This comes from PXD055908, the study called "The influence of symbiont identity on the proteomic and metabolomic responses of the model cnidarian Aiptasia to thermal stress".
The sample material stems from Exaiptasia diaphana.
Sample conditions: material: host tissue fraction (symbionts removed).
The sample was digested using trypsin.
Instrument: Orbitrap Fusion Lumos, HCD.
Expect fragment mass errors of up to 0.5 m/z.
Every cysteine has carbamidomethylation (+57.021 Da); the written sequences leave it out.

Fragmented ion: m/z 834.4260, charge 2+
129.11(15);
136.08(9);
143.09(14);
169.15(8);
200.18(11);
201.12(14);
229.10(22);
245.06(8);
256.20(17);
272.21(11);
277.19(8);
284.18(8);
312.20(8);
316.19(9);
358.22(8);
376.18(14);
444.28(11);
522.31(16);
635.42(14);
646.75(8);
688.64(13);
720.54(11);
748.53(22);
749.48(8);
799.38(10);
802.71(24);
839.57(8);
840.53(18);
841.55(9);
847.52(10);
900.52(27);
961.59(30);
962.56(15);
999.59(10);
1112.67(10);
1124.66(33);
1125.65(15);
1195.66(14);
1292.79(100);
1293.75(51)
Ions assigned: 136.08 is imm Y, 201.12 is a2, 229.10 is b2, 272.21 is y2, 358.22 is b3-H2O, 376.18 is b3, 522.31 is y4, 635.42 is y5, 720.54 is y12^2, 748.53 is y6, 749.48 is y6 M+1, 847.52 is y7, 961.59 is y8, 962.56 is y8 M+1, 1124.66 is y9, 1125.65 is y9 M+1, 1195.66 is y10, 1292.79 is y11, 1293.75 is y11 M+1
Putative IDs:
1. VEM(ox)PAYNVLLSYPR (near certain, 99%)
Modifications: oxidation on M3
Formula: C76H118N18O22S
Calculated monoisotopic mass: 1666.8389 Da
Precursor error: -0.9 ppm
Explained intensity: 62%
Bonds covered: 10 of 13
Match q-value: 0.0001
Order taken from the database: V1-E2, S11-Y12, P13-R14